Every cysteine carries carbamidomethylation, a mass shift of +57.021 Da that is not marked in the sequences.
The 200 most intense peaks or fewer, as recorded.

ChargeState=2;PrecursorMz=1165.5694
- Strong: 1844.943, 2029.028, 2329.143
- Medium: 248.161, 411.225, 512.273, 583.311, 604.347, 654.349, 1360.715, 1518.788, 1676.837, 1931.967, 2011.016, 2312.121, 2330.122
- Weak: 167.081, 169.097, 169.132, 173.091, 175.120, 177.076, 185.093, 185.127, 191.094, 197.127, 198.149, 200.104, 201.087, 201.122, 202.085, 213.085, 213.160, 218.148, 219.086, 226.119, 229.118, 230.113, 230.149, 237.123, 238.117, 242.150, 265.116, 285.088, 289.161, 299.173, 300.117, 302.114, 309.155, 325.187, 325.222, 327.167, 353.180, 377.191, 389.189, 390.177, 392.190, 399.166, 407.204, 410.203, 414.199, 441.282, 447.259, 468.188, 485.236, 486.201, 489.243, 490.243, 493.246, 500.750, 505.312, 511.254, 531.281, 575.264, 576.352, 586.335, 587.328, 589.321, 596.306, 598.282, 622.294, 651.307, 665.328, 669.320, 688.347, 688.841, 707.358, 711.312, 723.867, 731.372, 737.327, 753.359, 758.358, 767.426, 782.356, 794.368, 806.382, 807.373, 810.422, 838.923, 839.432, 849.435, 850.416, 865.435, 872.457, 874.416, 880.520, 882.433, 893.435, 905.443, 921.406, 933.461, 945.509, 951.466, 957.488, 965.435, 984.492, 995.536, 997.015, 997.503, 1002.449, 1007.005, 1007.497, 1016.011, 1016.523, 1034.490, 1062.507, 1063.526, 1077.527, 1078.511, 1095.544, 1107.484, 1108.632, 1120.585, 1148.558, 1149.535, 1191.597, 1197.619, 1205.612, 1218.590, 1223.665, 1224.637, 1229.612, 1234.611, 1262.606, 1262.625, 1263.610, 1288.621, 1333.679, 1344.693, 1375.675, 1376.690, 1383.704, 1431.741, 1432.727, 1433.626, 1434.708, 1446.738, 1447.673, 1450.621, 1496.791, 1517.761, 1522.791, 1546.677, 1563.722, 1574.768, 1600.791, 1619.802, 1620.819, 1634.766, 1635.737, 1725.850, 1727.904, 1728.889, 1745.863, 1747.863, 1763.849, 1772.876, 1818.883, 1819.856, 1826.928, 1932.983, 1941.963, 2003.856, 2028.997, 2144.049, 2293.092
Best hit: WDPSPAGTSAHDLDLIAATYTK [confident]
Modified residues: none
Formula: C104H156N26O35
Error: +0.7 ppm
Matched intensity: 53%
Backbone bonds with an ion: 19 of 21
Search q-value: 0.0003
Order taken from the database: P5-A6, T21-K22
Annotated peaks: PS-H2O internal 167.08, PA internal 169.10, AT internal 173.09, PS internal 185.09, IA internal 185.13, DL-CO internal 201.12, DP internal 213.09, PAG internal 226.12, DL internal 229.12, AGT internal 230.11, y2-H2O 230.15, y2 248.16, DPS internal 300.12, b2 302.11, PAGT internal 327.17, PSPA internal 353.18, b3 399.17, PSPAG internal 410.20, y3 411.23, PAGTS internal 414.20, b4-H2O 468.19, PAGTSA internal 485.24, b4 486.20, PSPAGT internal 511.25, y4 512.27, y5 583.31, y6 654.35, b7 711.31, y7 767.43, b15^2 782.36, y15^2 810.42, y16^2 838.92, y17-H2O^2 865.44, b17^2 874.42, y8 880.52, b19-H2O^2 951.47, y19-H2O^2 957.49, y9 995.54, y21-H2O^2 1063.53, b11 1107.48, y10 1108.63, y11 1223.67, y12 1360.72, y13 1431.74, b14 1450.62, y14 1518.79, b15 1563.72, y15 1619.80, y15 isotope 1620.82, y16 1676.84, b17 1747.86, b18 1818.88, y18-H2O 1826.93, y18 1844.94, y19 1931.97, y19 isotope 1932.98, y20-H2O 2011.02, y20 2029.03, y21 2144.05, precursor 2330.12

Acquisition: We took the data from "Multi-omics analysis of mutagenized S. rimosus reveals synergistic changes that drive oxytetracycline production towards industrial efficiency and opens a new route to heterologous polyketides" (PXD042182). Sample: Streptomyces rimosus subsp. rimosus. Sample conditions: material: cells. The protease here was trypsin. MS/MS acquired on Q Exactive HF. Fragment peaks have been charge-reduced to 1+ wherever their charge could be determined.